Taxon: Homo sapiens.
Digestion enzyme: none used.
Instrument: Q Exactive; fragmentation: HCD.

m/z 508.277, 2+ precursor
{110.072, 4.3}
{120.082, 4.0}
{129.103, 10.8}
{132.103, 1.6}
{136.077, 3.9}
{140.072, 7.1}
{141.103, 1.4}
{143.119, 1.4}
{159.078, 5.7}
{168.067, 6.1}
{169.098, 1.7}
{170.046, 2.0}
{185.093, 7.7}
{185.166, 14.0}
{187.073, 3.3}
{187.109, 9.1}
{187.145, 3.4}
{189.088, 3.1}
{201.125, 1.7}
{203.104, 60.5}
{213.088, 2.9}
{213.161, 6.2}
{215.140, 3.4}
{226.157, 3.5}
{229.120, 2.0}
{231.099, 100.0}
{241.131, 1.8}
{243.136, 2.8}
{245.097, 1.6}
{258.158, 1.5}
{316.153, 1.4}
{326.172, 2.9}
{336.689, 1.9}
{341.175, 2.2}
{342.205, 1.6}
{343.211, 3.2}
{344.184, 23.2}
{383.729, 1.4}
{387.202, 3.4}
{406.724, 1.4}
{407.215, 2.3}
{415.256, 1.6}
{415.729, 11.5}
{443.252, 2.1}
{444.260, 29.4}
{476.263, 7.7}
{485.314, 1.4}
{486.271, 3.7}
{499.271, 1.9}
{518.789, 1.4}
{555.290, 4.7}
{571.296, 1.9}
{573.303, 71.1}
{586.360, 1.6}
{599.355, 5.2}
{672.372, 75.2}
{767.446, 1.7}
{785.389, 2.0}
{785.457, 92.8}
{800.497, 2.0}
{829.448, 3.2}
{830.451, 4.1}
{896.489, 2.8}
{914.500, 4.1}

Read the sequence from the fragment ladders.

The precursor is at m/z 508.277, its charge is 2+, and its neutral mass is 1014.539 Da.

y series from the C-terminal end, starting value H2O + H+ (19.018):
y2 187.109: +168.091 = a gap, perhaps A + P
y3 343.211: +156.102 = R
y4 444.260: +101.049 = T
y5 573.303: +129.043 = E
y6 672.372: +99.069 = V
y7 785.457: +113.085 = L/I
y8 914.500: +129.043 = E
End of the y ladder to MH+: 101.05 = T

b fragments, read from the N-terminus, starting with one proton (1.007):
b2 231.099: +230.092 = a gap, perhaps E + T, or M + V
b3 344.184: +113.085 = L/I
b4 443.252: +99.068 = V
b ion 829.448: +386.196 = a stretch of undetermined residues
Whole peptide (MH+, less water) minus the last b ion: 168.09 = a gap, perhaps A + P

That gives TELVETR[168.091 Da]; these steps do not settle the rest. I and L are not distinguished.

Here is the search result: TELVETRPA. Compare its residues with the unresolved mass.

- PA: calculated 168.090, observed 168.091
Whole peptide: calculated 1014.535 Da, measured 1014.539.

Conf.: 99%
Labelled peaks:
y2: 187.109
y3: 343.211
y4: 444.260
y5: 573.303
y6: 672.372
y6^2+: 336.689
y7: 785.457
y8: 914.500
b2: 231.099
b3: 344.184
b4: 443.252
b7: 829.448
y2-18: 169.098
y5-18: 555.290
y7-18: 767.446
y8-18: 896.489
b2-18: 213.088
b3-18: 326.172
a2: 203.104
a4: 415.256
precursor-18^2+: 499.271
LV-28 internal: 185.166
VE-28 internal: 201.125
LV internal: 213.161
EL-28 internal: 215.140
VE internal: 229.120
EL internal: 243.136
TR internal: 258.158
ELV internal: 342.205
ETR internal: 387.202
VETR internal: 486.271